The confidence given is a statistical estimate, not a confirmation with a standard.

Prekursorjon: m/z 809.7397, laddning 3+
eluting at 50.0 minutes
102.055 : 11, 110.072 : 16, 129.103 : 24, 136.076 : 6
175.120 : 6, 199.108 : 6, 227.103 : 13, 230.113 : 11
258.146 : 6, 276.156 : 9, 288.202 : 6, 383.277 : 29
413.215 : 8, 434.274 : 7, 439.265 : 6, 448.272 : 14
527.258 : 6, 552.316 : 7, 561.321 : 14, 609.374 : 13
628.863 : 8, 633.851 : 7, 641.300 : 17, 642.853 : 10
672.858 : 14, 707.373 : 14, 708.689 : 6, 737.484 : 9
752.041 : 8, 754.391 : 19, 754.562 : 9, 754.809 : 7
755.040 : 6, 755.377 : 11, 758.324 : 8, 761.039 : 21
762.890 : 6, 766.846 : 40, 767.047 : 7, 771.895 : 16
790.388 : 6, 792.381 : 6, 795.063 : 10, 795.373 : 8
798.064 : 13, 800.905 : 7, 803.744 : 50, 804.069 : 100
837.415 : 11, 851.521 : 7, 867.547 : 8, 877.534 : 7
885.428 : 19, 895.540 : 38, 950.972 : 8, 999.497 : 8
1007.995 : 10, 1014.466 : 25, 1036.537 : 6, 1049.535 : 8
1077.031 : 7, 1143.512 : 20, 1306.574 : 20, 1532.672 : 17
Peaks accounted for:
276.156	y2 +EK
413.215	y3 +H
527.258	y4 +N
641.300	y5 +N
754.391	y6 +I
885.428	y7 +M
1014.466	y8 +E
1143.512	y9 +E
1306.574	y10 +Y
1532.672	y12 +PE
766.846	y12++
383.277	b3 +RLL
609.374	b5 +PE
895.540	b8 +KGT
448.272	b8++
561.321	b10++ +PE
642.853	b11++ +Y
707.373	b12++ +E
771.895	b13++ +E
837.415	b14++ +M
950.972	b16++ +IN
1007.995	b17++ +N
129.103	y1-H2O
258.146	y2-H2O
758.324	y12-NH3++
877.534	b8-H2O
439.265	b8-H2O++
552.316	b10-H2O++
633.851	b11-H2O++
762.890	b13-H2O++
867.547	a8
804.069	precursor-NH3+++
199.108	int TP
227.103	int PE
102.055	E immonium
110.072	H immonium
136.076	Y immonium
Ranking:
* RLLPEKGTPEYEEMINNHEK - 99%
PTMs: none
Chemical formula: C105H167N29O35S
Matched intensity: 69%
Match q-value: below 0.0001
Measured neutral mass: 2426.197 Da

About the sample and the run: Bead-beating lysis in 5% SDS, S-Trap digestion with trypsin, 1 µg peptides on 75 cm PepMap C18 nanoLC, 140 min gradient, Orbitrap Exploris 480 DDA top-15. Enzymatic digestion was performed using trypsin. The mass spectrometer used was Orbitrap Exploris 480, with HCD as the fragmentation method.